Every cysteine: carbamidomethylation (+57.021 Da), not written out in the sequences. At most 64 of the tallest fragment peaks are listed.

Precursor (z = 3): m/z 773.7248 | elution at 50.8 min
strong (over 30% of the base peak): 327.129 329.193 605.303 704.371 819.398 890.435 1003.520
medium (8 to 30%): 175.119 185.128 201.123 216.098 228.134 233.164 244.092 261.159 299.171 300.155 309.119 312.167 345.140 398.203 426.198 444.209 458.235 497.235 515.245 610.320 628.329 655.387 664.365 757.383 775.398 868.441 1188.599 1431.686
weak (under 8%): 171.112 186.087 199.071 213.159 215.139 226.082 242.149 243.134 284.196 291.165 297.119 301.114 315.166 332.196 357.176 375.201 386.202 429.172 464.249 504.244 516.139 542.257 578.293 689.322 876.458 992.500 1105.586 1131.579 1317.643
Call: ESQVAIFINEGQLADVFEPGR (confidence 99%)
Molecular formula: C103H159N27O34; Theoretical neutral mass: 2318.1543 Da; Precursor error: -0.7 ppm; Matched intensity: 83%; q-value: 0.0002; Protein: Membrane protease subunit, stomatin/prohibitin family, contains C-terminal Zn-ribbon domain (Cthe_1756, A3DG98); Position in protein: 46-66; Organism: Acetivibrio thermocellus; Residues the ladder does not order: E1-Q3, E10-Q12, P19-G20
Explained peaks: 175.119 (y1+), 329.193 (y3+), 458.235 (y4+), 605.303 (y5+), 704.371 (y6+), 819.398 (y7+), 890.435 (y8+), 1003.520 (y9+), 1317.643 (y12+), 1431.686 (y13+), 345.140 (b3+), 444.209 (b4+), 515.245 (b5+), 628.329 (b6+), 775.398 (b7+), 312.167 (y3-NH3+), 199.071 (b2-H2O+), 327.129 (b3-H2O+), 426.198 (b4-H2O+), 497.235 (b5-H2O+), 610.320 (b6-H2O+), 757.383 (b7-H2O+), 171.112 (int(VA)), 185.128 (int(AI)), 186.087 (int(GQ)), 216.098 (int(SQ)), 226.082 (int(NE-H2O)), 228.134 (int(QV)), 233.164 (int(IF-CO)), 242.149 (int(QL)), 244.092 (int(NE)), 261.159 (int(IF)), 284.196 (int(VAI)), 299.171 (int(QVA)), 300.155 (int(LAD)), 301.114 (int(NEG)), 315.166 (int(SQV)), 332.196 (int(AIF)), 357.176 (int(INE)), 375.201 (int(FIN)), 386.202 (int(SQVA)), 429.172 (int(NEGQ)), 504.244 (int(FINE))

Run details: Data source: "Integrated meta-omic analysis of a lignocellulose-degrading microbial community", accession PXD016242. Sample conditions: organism: SEM1b microbial consortium (Ruminiclostridium thermocellum, Coprothermobacter proteolyticus, Methanothermobacter thermautotrophicus and others); material: cells from culture; medium: spruce cellulose medium; time: 18 h. Protease used: trypsin. Tandem mass spectra were obtained on Q Exactive by means of HCD fragmentation.